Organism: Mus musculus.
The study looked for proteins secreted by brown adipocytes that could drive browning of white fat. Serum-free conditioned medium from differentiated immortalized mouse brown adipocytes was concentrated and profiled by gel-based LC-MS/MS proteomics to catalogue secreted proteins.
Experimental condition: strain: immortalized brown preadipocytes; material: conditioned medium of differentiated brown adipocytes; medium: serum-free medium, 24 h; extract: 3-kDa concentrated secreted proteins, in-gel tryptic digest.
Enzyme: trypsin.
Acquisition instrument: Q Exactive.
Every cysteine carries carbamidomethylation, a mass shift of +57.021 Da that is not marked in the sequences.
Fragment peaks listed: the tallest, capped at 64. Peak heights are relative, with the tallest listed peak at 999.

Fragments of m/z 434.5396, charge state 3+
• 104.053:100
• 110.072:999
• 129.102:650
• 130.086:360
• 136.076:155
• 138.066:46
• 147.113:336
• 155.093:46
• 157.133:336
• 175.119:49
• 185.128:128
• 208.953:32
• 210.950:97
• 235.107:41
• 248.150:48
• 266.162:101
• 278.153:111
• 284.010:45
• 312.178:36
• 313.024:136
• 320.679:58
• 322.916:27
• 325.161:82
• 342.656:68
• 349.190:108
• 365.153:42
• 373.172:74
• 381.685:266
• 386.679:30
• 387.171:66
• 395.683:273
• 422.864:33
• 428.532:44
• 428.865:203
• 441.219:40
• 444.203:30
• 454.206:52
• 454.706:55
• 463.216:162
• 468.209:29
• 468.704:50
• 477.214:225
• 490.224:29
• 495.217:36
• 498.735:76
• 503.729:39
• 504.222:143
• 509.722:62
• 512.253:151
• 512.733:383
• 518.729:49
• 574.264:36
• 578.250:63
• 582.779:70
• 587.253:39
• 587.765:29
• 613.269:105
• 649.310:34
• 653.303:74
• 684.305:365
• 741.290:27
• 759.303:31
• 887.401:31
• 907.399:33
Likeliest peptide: HKESGNHYAMK - near certain
Modifications: none
Formula: C55H84N18O17S
Calculated mass: 1300.5983 Da
Cleavages seen: 8 of 10
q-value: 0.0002
Species: Mus musculus
Measured neutral mass: 1300.597 Da
Order not shown by the fragments: S4-N6
Fragment ions:
- 104.05: imm(M)
- 110.07: imm(H)
- 129.10: y1-H2O
- 130.09: y1-NH3
- 136.08: imm(Y)
- 147.11: y1
- 235.11: int. YA
- 248.15: b2-H2O
- 266.16: b2
- 278.15: y2
- 325.16: y5++
- 349.19: y3
- 386.68: b7-H2O++
- 387.17: b7-NH3++
- 395.68: b7++
- 428.53: p-H2O+++
- 428.87: p-NH3+++
- 454.21: y8++
- 454.71: y8++ M+1
- 468.21: b8-H2O++
- 468.70: b8-NH3++
- 477.21: b8++
- 503.73: b9-H2O++
- 504.22: b9-NH3++
- 509.72: y9-H2O++
- 512.25: y4
- 512.73: b9++
- 518.73: y9++
- 574.26: y10-NH3++
- 578.25: b10++
- 582.78: y10++
- 649.31: y5
- 653.30: b6
- 907.40: y8